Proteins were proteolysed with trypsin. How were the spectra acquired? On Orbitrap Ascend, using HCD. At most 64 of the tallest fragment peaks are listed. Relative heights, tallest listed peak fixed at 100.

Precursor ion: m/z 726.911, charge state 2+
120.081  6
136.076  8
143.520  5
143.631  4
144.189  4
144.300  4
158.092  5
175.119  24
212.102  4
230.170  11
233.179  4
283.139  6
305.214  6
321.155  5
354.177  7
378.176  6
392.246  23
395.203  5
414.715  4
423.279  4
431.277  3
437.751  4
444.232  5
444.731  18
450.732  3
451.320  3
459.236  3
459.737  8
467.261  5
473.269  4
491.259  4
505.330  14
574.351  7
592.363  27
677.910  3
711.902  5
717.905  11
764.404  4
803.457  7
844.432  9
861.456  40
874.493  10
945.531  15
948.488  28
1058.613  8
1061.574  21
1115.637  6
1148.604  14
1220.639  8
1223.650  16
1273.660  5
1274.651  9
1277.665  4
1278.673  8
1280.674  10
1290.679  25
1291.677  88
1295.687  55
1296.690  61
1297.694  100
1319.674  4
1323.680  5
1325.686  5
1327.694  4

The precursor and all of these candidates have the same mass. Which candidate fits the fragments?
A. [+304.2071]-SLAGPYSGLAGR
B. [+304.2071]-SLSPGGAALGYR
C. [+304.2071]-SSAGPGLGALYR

The answer is B.

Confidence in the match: near certain, 99%
Assignments: 861.456: y9; 948.488: y10; 592.363: b3; 175.119: y1; 392.246: b1; 1061.574: y11; 945.531: b8; 505.330: b2; 717.905: prec-H2O(2+); 874.493: b7; 844.432: y9-NH3; 136.076: immonium Y; 1058.613: b9; 574.351: b3-H2O; 803.457: b6; 354.177: int PGGAA; 305.214: whole tag; 283.139: int PGGA; 1115.637: b10; 378.176: y3-NH3; 158.092: y1-NH3; 395.203: y3; 321.155: y2-NH3; 467.261: int PGGAAL; 491.259: y4-NH3; 764.404: y8; 212.102: int PGG